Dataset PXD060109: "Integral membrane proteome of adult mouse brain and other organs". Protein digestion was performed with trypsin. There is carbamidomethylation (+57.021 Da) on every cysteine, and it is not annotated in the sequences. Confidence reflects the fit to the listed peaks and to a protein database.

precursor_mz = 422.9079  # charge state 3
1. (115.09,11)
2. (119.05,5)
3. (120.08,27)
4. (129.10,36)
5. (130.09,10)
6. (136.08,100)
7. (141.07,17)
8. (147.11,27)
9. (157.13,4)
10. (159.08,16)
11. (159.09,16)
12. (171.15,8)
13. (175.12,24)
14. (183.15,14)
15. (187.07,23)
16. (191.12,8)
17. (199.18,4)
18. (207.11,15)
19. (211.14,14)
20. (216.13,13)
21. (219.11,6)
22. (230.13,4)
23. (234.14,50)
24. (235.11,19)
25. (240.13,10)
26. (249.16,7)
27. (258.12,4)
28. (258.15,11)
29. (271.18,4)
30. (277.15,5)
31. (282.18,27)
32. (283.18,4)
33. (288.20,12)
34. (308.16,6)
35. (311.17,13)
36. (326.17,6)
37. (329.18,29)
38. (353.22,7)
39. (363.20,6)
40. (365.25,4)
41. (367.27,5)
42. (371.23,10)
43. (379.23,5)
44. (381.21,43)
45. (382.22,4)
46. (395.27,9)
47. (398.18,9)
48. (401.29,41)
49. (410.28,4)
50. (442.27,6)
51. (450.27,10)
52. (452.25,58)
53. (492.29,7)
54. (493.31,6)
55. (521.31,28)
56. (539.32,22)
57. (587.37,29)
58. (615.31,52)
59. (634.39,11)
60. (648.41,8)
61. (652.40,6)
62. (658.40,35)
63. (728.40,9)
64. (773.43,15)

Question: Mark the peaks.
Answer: 147.11 y1, 234.14 y2, 381.21 y3, 452.25 y4, 615.31 y5, 308.16 y5²⁺, 728.40 y6, 539.32 b5, 652.40 b6, 129.10 y1-H2O, 130.09 y1-NH3, 216.13 y2-H2O, 363.20 y3-H2O, 240.13 b2-H2O, 450.27 b4-H2O, 521.31 b5-H2O, 634.39 b6-H2O, 183.15 int(PL-CO), 191.12 int(AF-CO), 207.11 int(YA-CO), 211.14 int(PL), 219.11 int(AF), 235.11 int(YA), 249.16 int(LY-CO), 277.15 int(LY), 282.18 int(PLA), 395.27 int(PLAL), 410.28 int(KPLA), 120.08 imm(F), 136.08 imm(Y)

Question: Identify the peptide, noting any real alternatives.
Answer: EKPLALYAFSK
Confidence: 98%

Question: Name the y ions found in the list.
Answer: y1, y2, y3, y4, y5 and y6.

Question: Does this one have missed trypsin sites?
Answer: No, none.

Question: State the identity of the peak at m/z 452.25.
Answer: The signal at m/z 452.25 corresponds to y4, namely the last 4 residues (AFSK), charge 1+.

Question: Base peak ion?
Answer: m/z 136.08 is imm(Y): the immonium ion of tyrosine.